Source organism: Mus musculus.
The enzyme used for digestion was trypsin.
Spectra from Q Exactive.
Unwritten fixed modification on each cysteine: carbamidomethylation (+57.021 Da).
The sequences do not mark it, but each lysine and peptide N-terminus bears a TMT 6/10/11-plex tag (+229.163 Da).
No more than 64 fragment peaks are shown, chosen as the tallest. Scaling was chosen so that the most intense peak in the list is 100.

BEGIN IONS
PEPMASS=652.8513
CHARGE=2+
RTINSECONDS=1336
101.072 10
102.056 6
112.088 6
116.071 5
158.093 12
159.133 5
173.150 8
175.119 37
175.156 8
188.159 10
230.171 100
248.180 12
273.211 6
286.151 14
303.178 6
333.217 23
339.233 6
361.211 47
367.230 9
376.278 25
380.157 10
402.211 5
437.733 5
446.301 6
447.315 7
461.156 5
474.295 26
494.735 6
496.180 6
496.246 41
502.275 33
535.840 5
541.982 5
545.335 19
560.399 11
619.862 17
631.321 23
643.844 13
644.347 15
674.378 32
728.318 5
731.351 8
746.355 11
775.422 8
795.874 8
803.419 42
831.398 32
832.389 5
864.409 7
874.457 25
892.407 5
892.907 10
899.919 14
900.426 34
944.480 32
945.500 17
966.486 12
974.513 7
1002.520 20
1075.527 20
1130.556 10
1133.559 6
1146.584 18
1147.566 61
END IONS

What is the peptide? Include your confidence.
* MIAEEAQQR [90%]

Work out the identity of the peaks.
- immonium Q, 101.072
- immonium E, 102.056
- immonium R-NH3, 112.088
- y1-NH3, 158.093
- y1, 175.119
- intact tag, 230.171
- y2-NH3, 286.151
- y2, 303.178
- a1, 333.217
- b1, 361.211
- a2, 446.301
- b2, 474.295
- y4, 502.275
- b3, 545.335
- y5, 631.321
- parent-H2O++, 643.844
- parent-H2O++ isotope, 644.347
- b4, 674.378
- a5, 775.422
- b5, 803.419
- y7, 831.398
- b6, 874.457
- y8, 944.480
- b7, 1002.520

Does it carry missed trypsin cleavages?
None present.

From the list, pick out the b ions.
b1, b2, b3, b4, b5, b6 and b7.